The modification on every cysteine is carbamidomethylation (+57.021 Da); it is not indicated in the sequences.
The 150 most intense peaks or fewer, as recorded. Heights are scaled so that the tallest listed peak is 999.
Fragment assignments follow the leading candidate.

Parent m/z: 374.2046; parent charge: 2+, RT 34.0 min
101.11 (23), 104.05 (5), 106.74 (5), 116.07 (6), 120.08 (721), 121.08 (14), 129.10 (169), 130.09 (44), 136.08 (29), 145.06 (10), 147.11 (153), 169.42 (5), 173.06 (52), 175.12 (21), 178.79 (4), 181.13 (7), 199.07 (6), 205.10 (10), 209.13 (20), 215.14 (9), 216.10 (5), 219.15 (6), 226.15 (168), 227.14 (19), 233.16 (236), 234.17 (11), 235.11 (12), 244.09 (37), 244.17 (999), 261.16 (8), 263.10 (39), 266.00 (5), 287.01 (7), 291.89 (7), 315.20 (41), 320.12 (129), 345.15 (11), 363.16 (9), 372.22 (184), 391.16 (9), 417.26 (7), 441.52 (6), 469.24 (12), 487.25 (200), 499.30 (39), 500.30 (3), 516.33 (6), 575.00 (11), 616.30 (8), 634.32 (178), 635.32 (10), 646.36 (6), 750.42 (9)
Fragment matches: 147.11 y(1) +K; 244.17 y(2) +P; 315.20 y(3) +A; 372.22 y(4) +G; 487.25 y(5) +D; 634.32 y(6) +F; 261.16 b(2) +LF; 129.10 y(1)-H2O; 130.09 y(1)-NH3; 226.15 y(2)-H2O; 227.14 y(2)-NH3; 469.24 y(5)-H2O; 616.30 y(6)-H2O; 233.16 a(2); 145.06 internal DG-CO; 173.06 internal DG; 235.11 internal FD-CO; 263.10 internal FD; 320.12 internal FDG; 391.16 internal FDGA; 101.11 immonium K; 120.08 immonium F; 121.08 immonium F 13C; 234.17 a(2) 13C; 635.32 y(6) 13C
Best candidate: LFDGAPK
Match confidence: secure
Alternatives: none close
Mods: none; Molecular formula: C35H54N8O10; Calculated mass: 746.3963 Da; Explained intensity: 92%; Cleavages seen: 6 of 6; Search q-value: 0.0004; Residues whose order the peaks leave open: none

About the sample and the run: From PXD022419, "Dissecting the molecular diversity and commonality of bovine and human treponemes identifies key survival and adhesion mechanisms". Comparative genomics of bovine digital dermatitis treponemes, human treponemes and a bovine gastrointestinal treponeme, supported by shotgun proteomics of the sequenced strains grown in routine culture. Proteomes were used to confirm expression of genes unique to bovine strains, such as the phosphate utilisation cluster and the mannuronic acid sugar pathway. Conditions of this sample: material: cell pellet. Protease used: trypsin. The mass spectrometer was Q Exactive.